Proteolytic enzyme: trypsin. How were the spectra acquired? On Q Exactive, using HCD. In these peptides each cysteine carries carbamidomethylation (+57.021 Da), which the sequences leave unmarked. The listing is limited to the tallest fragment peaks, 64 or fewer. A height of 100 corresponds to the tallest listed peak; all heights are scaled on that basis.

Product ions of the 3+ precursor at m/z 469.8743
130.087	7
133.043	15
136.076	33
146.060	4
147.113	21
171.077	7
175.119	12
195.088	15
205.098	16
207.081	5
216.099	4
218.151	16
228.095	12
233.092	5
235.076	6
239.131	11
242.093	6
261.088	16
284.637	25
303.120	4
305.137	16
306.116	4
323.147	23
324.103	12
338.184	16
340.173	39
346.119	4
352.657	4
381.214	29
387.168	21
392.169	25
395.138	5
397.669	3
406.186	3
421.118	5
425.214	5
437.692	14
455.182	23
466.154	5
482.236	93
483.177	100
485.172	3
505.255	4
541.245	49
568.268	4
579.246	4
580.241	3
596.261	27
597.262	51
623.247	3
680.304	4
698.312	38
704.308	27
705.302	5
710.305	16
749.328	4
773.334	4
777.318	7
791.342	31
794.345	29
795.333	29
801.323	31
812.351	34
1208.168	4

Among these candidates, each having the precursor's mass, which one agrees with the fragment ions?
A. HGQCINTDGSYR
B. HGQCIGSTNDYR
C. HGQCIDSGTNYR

A: HGQCINTDGSYR.

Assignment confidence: 99%
Annotated peaks: b4 = 483.177 | y4 = 482.236 | y5 = 597.262 | y6 = 698.312 | y7 = 812.351 | imm Y = 136.076 | y7-17 = 795.333 | y7-18 = 794.345 | p^2+ = 704.308 | b5 = 596.261 | b3 = 323.147 | b8-17^2+ = 455.182 | y2 = 338.184 | b6 = 710.305 | b3-18 = 305.137 | b2 = 195.088 | imm C(cam) = 133.043 | y1 = 175.119 | b4^2+ = 242.093 | y3 = 425.214 | b4-17 = 466.154 | a5 = 568.268 | y6-18 = 680.304 | int GQC = 346.119 | int NT = 216.099 | y5-18 = 579.246 | b3-17 = 306.116 | y5-17 = 580.241 | b7-17^2+ = 397.669 | b7^2+ = 406.186